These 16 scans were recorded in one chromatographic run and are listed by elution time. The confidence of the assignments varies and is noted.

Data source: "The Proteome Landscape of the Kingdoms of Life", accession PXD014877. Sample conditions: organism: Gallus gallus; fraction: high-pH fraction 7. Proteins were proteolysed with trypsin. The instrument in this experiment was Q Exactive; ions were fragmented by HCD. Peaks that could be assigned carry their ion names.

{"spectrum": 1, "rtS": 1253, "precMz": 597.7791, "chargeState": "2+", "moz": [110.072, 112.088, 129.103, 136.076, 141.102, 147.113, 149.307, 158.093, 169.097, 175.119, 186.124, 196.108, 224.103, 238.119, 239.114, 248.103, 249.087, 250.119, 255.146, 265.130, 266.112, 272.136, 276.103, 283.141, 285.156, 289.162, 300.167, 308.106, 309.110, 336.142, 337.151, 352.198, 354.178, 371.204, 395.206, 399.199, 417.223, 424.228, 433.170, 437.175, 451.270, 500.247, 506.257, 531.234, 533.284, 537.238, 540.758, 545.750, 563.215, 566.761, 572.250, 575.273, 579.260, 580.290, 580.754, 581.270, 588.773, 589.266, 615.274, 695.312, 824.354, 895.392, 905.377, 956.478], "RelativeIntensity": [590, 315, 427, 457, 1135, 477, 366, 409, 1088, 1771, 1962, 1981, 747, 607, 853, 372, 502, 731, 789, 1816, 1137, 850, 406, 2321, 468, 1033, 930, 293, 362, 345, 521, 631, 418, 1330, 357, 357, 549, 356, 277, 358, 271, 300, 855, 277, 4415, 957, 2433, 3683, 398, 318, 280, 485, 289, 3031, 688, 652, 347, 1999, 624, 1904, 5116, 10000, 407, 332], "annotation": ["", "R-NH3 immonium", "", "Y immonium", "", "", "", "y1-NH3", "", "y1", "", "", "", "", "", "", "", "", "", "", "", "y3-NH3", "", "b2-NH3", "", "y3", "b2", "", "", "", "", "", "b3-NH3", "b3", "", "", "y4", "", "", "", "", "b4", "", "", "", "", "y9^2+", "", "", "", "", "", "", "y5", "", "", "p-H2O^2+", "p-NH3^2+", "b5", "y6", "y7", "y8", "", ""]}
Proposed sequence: NK[Carbamidomethyl]AEDYQGGR (75%); alternatively anything else (25%)
Observed mass: 1193.544 Da

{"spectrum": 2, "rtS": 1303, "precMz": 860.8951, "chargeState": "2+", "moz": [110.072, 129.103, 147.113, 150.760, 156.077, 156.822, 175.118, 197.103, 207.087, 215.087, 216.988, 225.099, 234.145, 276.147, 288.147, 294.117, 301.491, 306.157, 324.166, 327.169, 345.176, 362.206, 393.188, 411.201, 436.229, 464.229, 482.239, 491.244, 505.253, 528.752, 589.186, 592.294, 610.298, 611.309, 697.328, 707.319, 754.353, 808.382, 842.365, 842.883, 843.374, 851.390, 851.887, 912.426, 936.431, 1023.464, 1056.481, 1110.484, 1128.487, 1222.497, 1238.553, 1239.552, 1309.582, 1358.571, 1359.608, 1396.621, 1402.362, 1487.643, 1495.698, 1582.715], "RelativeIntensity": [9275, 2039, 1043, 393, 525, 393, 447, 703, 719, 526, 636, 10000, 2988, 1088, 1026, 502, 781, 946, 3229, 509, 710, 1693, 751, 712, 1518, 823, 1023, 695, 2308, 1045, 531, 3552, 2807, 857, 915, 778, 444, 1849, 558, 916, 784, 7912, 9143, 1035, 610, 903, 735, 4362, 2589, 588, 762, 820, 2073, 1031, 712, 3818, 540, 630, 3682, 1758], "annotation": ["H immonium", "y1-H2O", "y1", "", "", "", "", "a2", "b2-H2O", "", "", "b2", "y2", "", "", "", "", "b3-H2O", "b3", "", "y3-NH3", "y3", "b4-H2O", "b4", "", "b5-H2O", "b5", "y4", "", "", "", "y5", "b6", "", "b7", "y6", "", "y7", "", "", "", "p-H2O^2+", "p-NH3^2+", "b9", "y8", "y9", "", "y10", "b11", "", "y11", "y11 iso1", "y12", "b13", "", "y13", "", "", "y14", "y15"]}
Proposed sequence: HSVSAQSSQTDTEQSK at M+1 (99%)
PTMs: none | Monoisotopic mass: 1718.7707 Da | Bonds covered: 15 of 15 | Taxon: Gallus gallus | Observed mass: 1719.776 Da (M+1 peak) | Residues whose order the peaks leave open: none

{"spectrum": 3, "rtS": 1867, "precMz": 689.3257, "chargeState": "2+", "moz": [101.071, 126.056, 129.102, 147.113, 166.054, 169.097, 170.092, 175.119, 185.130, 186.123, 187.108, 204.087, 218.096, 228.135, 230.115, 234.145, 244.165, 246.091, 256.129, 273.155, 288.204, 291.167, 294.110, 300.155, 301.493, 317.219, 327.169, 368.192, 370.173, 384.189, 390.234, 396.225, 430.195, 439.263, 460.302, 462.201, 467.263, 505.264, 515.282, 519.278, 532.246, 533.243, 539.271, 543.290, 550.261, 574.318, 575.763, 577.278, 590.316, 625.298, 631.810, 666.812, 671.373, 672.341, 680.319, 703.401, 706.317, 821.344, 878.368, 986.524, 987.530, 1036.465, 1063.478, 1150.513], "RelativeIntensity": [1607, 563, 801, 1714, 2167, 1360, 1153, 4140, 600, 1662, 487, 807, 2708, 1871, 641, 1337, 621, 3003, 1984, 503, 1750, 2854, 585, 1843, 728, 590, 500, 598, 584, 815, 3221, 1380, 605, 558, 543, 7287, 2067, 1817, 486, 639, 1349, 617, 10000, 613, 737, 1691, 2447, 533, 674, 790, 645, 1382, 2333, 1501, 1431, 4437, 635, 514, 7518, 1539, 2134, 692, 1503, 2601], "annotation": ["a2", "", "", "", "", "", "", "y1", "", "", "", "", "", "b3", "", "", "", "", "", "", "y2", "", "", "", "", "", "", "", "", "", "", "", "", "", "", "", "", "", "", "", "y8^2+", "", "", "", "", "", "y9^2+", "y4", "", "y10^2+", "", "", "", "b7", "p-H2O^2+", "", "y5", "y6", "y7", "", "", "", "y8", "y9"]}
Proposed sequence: GAVSK[Carbamidomethyl]GDEC[Carbamidomethyl]ELR (75%); alternatively anything else (25%)
Observed mass: 1376.637 Da

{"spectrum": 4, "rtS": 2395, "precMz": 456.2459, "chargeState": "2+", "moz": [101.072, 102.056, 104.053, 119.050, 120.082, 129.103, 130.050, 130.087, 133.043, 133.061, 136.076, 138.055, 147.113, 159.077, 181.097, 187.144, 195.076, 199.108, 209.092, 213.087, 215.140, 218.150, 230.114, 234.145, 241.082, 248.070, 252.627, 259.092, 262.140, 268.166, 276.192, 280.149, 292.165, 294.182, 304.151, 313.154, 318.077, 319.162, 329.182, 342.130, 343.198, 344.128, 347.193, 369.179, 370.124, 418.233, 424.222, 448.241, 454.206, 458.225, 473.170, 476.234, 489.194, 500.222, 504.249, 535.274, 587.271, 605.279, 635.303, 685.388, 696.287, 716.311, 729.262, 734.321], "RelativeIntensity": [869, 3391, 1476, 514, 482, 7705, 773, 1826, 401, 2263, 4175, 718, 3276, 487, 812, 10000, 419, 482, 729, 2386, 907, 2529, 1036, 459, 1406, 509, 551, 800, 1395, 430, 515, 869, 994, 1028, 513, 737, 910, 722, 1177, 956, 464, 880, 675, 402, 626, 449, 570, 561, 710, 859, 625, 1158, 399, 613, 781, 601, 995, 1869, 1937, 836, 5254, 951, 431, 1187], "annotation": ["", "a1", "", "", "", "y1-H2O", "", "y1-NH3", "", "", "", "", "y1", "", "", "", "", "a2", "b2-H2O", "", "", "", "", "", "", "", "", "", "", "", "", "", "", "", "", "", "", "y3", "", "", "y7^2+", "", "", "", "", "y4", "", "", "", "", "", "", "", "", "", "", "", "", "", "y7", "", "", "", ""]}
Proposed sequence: EPPAVVN[Deamidated]GK (65%); alternatively anything else (35%)
Observed mass: 910.477 Da

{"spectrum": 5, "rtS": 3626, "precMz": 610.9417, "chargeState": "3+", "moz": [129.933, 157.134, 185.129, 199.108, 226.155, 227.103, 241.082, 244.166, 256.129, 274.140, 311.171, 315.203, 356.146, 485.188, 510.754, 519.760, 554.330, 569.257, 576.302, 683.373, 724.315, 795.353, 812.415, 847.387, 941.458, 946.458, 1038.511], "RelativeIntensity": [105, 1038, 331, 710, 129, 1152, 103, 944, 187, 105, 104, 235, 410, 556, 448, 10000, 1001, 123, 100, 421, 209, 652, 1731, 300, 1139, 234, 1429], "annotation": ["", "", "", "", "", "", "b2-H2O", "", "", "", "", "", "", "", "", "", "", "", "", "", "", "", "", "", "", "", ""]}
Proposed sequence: EEDDEIETHSEALQGK at M+1 (40%); alternatively anything else (60%)
Observed mass: 1829.803 Da (M+1 peak)

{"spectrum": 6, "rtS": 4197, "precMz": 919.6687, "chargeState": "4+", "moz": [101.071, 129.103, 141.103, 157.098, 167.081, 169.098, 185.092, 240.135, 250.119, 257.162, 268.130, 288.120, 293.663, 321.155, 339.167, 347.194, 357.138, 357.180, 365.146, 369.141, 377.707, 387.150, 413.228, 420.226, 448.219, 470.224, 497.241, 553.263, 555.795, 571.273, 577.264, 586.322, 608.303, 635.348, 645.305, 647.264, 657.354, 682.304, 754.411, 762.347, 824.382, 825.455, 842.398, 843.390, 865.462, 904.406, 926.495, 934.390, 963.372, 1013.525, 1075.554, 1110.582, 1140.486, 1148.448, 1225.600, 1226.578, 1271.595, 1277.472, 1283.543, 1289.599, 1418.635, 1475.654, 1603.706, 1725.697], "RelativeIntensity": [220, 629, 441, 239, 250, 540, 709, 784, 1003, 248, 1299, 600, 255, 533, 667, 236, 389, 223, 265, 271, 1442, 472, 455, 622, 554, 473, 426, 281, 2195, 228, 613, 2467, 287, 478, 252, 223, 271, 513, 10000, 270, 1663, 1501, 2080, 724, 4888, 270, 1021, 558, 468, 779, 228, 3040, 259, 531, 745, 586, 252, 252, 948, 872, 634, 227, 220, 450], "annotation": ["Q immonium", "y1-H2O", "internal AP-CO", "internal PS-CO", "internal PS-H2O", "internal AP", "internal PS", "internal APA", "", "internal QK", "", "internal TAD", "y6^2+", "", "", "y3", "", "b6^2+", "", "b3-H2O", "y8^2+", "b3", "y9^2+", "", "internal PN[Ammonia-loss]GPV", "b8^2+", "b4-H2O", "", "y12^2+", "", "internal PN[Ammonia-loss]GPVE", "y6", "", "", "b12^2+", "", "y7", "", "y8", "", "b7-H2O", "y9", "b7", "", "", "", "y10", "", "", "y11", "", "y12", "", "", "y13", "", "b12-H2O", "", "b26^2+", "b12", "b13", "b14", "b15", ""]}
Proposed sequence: EEQKPTEPN[Ammonia-loss]GPVEGQGDGSSGSQTADPSTAPAPAAAEK (35%); alternatively anything else (65%)
Observed mass: 3674.646 Da

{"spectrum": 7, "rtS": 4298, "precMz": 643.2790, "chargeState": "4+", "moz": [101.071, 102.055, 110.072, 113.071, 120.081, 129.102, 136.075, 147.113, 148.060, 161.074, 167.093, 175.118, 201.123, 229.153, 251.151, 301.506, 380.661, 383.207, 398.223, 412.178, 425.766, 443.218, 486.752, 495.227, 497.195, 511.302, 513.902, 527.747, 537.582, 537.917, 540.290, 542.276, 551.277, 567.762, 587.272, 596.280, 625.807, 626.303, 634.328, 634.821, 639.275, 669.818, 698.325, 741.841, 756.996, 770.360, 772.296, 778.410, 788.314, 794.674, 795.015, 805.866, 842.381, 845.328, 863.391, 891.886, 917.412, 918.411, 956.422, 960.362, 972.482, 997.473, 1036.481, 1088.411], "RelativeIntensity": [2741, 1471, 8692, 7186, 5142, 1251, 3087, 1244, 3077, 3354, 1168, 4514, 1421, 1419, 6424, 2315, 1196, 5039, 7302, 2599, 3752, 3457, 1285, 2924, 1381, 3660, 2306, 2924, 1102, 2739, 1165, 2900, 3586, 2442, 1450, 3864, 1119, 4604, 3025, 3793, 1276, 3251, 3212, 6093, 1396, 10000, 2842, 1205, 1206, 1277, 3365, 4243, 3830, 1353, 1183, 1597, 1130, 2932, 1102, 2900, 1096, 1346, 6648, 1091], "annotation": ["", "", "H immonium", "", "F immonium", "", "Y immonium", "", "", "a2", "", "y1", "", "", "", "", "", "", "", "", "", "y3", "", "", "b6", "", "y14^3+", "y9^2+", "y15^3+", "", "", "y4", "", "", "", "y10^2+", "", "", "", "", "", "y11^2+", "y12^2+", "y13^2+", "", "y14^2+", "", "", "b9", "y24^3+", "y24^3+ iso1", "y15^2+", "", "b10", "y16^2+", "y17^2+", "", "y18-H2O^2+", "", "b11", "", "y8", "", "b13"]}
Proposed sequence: GMGGHGYGAGDAGSGFHGGGH[Carbamidomethyl]FVHMR (50%); alternatively GMGGHGYGAGDAGSGFH[Carbamidomethyl]GGGHFVHMR (20%); alternatively anything else (30%)
Observed mass: 2569.087 Da

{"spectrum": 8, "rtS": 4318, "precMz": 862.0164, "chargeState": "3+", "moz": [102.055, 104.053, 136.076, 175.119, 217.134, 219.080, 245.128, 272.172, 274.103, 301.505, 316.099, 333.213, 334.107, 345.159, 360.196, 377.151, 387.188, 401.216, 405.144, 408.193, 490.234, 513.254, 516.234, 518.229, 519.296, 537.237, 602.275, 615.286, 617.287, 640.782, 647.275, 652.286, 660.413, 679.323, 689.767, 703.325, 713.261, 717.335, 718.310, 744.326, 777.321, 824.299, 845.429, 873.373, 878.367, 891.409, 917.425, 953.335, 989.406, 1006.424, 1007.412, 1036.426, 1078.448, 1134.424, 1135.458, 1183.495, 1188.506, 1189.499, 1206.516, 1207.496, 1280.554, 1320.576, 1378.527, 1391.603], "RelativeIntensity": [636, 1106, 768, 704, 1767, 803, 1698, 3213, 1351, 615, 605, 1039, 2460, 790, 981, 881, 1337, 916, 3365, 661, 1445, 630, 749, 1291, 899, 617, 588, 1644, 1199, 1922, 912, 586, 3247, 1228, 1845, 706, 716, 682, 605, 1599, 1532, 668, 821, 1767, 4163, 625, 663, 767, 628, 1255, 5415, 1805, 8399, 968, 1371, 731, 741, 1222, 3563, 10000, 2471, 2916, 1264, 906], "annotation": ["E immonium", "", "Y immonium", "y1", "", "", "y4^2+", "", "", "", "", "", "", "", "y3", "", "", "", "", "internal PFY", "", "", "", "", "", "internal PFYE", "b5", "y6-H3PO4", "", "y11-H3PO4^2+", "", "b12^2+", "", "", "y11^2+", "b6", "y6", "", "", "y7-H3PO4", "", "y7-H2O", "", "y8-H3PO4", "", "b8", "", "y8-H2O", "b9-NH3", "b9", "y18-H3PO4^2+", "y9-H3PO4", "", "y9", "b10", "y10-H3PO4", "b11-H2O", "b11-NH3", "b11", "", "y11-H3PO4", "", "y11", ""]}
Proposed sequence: KQESETSTDEAPFYEEGS[Phospho]EGQR (95%)
PTMs: phosphorylation on S18 | Monoisotopic mass: 2583.0286 Da | Bonds covered: 12 of 21 | Taxon: Gallus gallus | Observed mass: 2583.027 Da | Residues whose order the peaks leave open: K1-E5, S7-T8, Y14-E16, G17-S18, G20-Q21

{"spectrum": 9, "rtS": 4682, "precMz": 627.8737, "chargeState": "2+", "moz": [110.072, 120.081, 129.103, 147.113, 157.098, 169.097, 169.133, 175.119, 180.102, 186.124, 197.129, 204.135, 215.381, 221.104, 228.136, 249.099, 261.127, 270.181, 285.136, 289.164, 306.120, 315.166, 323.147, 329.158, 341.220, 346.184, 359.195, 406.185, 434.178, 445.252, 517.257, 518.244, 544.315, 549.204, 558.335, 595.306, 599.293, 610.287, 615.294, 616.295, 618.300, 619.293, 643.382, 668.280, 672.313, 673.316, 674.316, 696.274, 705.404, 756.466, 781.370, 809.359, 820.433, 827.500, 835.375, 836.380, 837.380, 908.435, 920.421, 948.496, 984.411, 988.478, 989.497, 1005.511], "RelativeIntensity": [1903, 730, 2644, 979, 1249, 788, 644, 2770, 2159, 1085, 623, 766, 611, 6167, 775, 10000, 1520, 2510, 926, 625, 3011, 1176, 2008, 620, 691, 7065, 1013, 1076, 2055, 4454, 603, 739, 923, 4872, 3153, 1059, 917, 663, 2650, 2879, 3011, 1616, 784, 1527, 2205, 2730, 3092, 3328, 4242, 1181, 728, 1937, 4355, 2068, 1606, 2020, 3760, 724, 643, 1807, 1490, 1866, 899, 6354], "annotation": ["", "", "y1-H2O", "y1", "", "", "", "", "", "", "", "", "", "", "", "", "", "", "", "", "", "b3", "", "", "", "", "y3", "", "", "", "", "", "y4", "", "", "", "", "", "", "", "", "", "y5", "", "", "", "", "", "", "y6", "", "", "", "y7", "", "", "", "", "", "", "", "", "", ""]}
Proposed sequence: LSNLALVK[Carbamidomethyl]PDK (40%); alternatively anything else (60%)
Observed mass: 1253.733 Da

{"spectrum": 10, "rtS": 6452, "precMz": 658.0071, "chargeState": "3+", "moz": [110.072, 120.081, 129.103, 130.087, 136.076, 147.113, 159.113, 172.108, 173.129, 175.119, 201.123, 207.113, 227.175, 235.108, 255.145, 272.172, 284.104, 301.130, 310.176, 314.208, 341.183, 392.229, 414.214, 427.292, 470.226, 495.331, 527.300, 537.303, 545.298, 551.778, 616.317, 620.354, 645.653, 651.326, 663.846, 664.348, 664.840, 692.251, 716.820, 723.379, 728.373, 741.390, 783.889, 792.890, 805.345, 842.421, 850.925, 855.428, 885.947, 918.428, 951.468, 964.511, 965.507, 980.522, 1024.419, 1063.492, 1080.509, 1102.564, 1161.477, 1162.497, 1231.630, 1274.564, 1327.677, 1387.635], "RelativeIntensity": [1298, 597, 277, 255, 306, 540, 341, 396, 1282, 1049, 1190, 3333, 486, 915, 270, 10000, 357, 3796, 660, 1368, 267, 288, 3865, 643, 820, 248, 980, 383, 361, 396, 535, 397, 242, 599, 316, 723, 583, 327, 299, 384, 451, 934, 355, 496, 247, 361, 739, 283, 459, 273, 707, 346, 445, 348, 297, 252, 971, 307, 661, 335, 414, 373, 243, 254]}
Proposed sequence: none found
Observed mass: 1970.999 Da

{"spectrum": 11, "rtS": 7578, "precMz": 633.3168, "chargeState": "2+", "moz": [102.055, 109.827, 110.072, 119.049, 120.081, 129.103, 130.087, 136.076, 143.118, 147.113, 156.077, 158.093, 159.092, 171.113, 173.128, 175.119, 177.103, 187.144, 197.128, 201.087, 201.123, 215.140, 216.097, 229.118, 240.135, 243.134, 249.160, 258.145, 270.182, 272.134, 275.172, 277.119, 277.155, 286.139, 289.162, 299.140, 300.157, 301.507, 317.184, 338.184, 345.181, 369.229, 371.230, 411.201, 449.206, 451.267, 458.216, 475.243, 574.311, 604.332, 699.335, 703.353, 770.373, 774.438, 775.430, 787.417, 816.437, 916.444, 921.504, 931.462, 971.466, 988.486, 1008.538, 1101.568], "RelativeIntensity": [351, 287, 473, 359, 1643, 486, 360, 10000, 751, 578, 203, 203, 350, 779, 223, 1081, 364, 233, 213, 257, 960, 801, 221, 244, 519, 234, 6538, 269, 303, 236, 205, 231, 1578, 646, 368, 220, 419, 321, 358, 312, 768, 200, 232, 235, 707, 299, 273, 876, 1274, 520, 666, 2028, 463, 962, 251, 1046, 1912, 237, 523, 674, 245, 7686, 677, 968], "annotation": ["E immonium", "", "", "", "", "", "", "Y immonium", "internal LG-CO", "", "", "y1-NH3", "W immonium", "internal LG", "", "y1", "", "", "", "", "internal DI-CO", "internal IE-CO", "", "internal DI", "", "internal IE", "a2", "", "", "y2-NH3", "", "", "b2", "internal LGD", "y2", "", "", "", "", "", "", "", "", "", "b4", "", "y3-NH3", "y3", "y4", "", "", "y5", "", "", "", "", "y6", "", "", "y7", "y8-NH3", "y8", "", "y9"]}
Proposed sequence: YLGDIEVWNR at M+1 (90%)
PTMs: none | Monoisotopic mass: 1263.6248 Da | Bonds covered: 9 of 9 | Observed mass: 1264.619 Da (M+1 peak) | Residues whose order the peaks leave open: none

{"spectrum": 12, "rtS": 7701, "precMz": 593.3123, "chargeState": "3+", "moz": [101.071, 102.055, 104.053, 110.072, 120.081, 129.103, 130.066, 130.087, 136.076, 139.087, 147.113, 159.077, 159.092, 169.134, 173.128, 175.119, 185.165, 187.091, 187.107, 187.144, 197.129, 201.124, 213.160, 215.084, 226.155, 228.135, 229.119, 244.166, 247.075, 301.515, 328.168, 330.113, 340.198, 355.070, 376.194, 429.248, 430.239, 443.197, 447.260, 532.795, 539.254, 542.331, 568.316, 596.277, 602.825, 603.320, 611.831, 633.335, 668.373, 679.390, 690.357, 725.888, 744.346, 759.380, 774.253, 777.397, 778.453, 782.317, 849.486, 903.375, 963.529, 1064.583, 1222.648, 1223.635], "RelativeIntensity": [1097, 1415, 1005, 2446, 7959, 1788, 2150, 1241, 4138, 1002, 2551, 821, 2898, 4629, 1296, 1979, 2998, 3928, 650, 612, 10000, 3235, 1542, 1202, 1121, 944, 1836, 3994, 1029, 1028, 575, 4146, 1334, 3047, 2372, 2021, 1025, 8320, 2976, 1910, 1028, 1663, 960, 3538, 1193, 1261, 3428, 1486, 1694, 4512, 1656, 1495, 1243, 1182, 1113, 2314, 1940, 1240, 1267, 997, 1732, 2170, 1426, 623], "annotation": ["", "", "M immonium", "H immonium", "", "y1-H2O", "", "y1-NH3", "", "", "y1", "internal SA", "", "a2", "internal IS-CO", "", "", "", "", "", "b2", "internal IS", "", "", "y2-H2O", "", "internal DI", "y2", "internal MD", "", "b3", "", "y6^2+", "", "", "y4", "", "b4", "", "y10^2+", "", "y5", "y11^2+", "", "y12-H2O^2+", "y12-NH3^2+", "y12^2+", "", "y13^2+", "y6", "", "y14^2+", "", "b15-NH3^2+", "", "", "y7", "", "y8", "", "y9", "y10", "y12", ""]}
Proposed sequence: [Delta:H(2)C(2)]-LGMDISATNAVHIANPK (85%); alternatively anything else (15%)
PTMs: an acetaldehyde adduct on the N-terminus | Monoisotopic mass: 1776.9193 Da | Bonds covered: 14 of 16 | Taxon: Gallus gallus | Observed mass: 1776.915 Da | Residues whose order the peaks leave open: L1-G2, A14-N15

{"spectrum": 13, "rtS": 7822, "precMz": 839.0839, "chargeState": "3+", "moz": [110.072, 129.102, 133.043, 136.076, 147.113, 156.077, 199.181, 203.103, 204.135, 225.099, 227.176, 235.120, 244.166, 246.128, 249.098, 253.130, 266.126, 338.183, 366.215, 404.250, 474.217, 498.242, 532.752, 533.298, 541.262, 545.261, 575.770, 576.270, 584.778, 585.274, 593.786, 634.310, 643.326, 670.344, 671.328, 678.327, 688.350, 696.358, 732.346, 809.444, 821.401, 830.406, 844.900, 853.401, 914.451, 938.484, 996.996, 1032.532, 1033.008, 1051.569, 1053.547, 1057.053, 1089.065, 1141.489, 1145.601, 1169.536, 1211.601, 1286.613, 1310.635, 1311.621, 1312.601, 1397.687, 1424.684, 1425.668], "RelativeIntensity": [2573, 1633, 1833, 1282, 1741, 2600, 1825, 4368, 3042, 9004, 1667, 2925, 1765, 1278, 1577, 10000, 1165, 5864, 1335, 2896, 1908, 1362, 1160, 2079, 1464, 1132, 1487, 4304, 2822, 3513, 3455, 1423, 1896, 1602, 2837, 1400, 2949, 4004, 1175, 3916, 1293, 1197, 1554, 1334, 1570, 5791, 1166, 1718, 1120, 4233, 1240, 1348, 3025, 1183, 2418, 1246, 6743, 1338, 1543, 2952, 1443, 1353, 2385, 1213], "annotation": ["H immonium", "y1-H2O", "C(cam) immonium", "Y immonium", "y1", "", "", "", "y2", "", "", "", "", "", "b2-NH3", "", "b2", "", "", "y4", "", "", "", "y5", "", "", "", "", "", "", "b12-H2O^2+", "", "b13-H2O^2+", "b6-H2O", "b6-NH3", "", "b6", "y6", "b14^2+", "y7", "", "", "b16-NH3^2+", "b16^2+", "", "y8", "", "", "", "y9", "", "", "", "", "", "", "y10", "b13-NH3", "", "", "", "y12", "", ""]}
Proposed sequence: QHTLHAPGSTSSVC[Carbamidomethyl]LELYESLGK at M+1 (99%)
PTMs: carbamidomethylation on C14 | Monoisotopic mass: 2513.2220 Da | Bonds covered: 12 of 22 | Taxon: Gallus gallus | Observed mass: 2514.230 Da (M+1 peak) | Residues whose order the peaks leave open: Q1-H2, T3-A6, P7-S11, S12-V13, S20-L21

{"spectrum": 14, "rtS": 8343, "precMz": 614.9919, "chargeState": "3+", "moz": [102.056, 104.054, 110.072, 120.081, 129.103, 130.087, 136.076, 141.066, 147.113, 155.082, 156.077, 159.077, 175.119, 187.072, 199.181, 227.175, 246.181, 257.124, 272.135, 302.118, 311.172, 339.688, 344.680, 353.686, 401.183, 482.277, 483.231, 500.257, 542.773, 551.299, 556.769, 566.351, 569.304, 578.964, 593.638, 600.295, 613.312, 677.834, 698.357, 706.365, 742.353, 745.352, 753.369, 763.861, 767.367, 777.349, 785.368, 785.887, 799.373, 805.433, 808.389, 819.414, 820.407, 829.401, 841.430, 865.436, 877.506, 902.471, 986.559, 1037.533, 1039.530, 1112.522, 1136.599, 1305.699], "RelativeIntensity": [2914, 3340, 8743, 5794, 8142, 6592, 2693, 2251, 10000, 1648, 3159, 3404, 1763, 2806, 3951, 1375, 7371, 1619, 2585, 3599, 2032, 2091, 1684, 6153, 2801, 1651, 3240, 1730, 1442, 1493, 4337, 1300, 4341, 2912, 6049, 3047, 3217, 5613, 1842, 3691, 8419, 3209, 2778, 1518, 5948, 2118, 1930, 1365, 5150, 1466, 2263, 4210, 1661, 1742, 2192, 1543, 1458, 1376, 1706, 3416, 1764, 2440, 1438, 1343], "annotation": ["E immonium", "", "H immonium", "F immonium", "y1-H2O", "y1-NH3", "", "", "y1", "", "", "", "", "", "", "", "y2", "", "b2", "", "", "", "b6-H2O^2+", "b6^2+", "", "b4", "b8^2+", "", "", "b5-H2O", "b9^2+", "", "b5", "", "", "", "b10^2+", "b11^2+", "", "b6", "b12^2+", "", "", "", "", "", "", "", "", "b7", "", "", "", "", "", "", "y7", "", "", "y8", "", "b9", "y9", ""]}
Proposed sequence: RDPISHVC[Carbamidomethyl]FIEEIVK at M+1 (99%)
PTMs: carbamidomethylation on C8 | Monoisotopic mass: 1840.9506 Da | Bonds covered: 12 of 14 | Taxon: Gallus gallus | Observed mass: 1841.954 Da (M+1 peak) | Residues whose order the peaks leave open: R1-D2, P3-I4

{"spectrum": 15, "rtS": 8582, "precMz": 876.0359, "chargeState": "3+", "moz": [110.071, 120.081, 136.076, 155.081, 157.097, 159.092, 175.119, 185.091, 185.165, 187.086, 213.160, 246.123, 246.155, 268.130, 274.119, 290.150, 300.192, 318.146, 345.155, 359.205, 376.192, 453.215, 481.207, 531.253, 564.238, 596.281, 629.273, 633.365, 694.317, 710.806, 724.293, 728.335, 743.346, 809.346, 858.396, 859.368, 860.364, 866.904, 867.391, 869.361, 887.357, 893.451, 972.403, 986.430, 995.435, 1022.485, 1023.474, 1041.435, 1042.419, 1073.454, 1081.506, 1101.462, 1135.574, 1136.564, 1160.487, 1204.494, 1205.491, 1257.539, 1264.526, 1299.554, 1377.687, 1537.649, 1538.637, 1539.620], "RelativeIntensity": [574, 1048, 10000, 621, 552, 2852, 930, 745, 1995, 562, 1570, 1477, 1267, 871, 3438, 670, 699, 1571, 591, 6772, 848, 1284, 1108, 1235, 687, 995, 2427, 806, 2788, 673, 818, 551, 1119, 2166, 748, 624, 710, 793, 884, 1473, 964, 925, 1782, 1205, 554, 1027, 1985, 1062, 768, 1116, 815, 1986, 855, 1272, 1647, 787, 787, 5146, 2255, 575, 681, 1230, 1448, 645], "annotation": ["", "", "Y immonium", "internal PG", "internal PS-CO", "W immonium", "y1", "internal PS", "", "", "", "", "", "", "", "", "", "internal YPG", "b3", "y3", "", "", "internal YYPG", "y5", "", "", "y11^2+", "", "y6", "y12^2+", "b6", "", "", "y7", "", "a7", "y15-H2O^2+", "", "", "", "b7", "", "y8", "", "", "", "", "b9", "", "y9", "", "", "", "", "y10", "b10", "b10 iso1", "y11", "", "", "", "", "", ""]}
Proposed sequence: TGWTDYYPGYYPSTYDYGDPSR at M+2 (99%)
PTMs: none | Monoisotopic mass: 2623.0816 Da | Bonds covered: 14 of 21 | Taxon: Gallus gallus | Observed mass: 2625.086 Da (M+2 peak) | Residues whose order the peaks leave open: T1-W3, T4-Y6, P8-G9, G18-D19, P20-S21

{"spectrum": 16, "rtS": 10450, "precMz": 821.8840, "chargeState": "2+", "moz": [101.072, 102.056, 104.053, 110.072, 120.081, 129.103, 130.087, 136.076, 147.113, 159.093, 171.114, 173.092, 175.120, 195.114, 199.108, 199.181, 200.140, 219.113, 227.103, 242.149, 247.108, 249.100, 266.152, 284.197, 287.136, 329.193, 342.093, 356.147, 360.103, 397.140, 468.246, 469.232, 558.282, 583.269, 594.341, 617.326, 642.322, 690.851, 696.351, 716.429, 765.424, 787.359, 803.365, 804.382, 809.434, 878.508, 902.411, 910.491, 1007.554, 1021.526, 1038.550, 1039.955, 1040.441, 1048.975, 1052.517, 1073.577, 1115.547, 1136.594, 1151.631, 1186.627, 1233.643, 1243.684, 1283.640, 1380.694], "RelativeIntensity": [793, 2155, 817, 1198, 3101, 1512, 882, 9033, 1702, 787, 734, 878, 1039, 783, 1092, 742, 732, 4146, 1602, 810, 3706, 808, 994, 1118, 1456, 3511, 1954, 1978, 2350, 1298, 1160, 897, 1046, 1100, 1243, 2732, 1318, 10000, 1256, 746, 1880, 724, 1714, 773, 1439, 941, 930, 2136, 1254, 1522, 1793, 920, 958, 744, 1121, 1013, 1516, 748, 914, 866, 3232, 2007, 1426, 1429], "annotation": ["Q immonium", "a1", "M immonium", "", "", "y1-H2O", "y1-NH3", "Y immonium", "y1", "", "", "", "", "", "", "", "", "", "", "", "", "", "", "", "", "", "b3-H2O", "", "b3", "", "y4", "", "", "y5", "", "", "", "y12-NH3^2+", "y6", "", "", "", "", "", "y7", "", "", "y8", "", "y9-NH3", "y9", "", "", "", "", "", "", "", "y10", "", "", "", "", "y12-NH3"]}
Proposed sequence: EDDMLQTLLDASYK at M+1 (90%)
PTMs: none | Monoisotopic mass: 1640.7604 Da | Bonds covered: 9 of 13 | Observed mass: 1641.753 Da (M+1 peak) | Residues whose order the peaks leave open: E1-D3, A11-Y13